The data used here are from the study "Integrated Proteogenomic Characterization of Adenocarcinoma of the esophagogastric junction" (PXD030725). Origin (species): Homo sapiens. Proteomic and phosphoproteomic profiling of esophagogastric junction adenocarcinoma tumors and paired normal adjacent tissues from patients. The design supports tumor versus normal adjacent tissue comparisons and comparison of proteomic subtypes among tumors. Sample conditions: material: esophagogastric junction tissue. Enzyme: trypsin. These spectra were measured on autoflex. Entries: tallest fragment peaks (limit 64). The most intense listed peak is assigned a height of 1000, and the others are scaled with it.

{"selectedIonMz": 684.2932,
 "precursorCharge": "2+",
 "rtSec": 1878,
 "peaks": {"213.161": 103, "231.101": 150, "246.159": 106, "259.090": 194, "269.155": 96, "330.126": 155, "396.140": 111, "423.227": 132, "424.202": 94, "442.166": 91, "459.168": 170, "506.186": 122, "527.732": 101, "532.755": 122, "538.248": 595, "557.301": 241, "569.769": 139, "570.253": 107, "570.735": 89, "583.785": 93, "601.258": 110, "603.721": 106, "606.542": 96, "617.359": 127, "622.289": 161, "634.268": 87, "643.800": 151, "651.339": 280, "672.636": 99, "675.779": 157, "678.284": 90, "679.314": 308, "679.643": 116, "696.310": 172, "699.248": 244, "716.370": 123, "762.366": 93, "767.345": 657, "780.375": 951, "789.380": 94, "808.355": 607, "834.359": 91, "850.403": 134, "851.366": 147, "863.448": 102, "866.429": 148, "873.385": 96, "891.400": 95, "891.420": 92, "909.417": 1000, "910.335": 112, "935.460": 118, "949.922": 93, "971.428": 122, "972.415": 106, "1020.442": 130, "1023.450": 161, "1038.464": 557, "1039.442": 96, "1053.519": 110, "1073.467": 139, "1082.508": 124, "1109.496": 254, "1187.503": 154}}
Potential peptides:
* EEAEEEIDFEK (99%)
Modified residues: none | Elemental formula: C58H86N12O26 | Theoretical neutral mass: 1366.5776 Da | Mass error: -4.2 ppm | Intensity explained: 43% | Source protein: Superkiller complex protein 2 (SKIC2, Q15477) | Residues: 171-181 | Protein's organism: Homo sapiens
Identified fragments: a2 (231.101); b2 (259.090); b3 (330.126); y3 (423.227); b4 (459.168); y4 (538.248); y5 (651.339); p-NH3++ (675.779); b6-H2O (699.248); y6-H2O (762.366); y6 (780.375); y7-H2O (891.400); y7 (909.417); y8-H2O (1020.442); y8 (1038.464); y9 (1109.496)